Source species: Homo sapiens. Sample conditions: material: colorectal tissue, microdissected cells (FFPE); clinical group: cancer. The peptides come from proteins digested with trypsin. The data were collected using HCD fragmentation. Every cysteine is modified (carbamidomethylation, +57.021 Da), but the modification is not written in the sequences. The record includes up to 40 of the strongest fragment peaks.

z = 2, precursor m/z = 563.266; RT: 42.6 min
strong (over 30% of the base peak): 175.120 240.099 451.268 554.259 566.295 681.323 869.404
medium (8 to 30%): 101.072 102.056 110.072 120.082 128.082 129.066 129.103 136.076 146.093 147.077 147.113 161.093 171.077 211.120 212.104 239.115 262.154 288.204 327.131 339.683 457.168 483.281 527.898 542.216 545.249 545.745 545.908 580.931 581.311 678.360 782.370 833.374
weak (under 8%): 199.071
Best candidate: QQSTN[+0.9840]DYIR - near certain
Modified residues: deamidation on N5
Calculated monoisotopic mass: 1124.5098 Da
Explained intensity: 58%
Protein match: CKLF-like MARVEL transmembrane domain-containing protein 4 (CMTM4, Q8IZR5)
Order not shown by the fragments: none
Interpreted peaks: p-H2O(2+) 554.259, y_7 869.404, y_5 681.323, y_1 175.120, b_2-NH3 240.099, y_3 451.268, y_4 566.295, y_6 782.370, b_2-H2O 239.115, Y immonium 136.076, a_1 101.072, y_2 288.204, b_3-NH3 327.131